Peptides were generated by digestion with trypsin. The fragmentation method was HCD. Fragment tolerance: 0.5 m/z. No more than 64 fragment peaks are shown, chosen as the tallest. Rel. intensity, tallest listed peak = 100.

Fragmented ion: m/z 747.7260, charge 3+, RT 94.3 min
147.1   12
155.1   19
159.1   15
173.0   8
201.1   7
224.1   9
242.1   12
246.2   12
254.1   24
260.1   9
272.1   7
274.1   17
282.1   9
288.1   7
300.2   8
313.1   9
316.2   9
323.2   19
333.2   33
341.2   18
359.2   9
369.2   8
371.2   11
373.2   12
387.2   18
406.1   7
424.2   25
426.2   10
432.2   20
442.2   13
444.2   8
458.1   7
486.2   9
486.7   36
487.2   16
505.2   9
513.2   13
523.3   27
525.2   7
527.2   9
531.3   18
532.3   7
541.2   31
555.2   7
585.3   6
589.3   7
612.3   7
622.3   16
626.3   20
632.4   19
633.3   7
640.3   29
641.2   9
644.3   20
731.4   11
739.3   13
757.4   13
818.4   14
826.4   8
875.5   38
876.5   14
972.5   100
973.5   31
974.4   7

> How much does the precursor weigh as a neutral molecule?
The neutral mass is 2240.156 Da, from (m/z − 1.00728) × 3.

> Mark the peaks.
- 147.1: y1
- 155.1: b2-H2O
- 159.1: Imm-W
- 173.0: b2
- 254.1: b3-H2O
- 272.1: b3
- 316.2: y2-NH3
- 333.2: y2
- 371.2: b4
- 432.2: y3
- 486.7: y9²⁺
- 513.2: b5-H2O
- 531.3: y4 or b5
- 626.3: b11-H2O²⁺ or b6-H2O
- 632.4: y5
- 633.3: y5 iso1
- 644.3: b6
- 731.4: y6
- 739.3: b7-H2O
- 757.4: b7
- 818.4: y7
- 826.4: b8-H2O
- 875.5: y8
- 876.5: y8 iso1
- 972.5: y9
- 973.5: y9 iso1

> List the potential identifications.
ATVVC(+57.02)LISDFYPGSVTVVWK
Confidence: 99%

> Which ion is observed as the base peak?
That peak, m/z 972.5, is y9: the last 9 residues (PGSVTVVWK), charge 1+.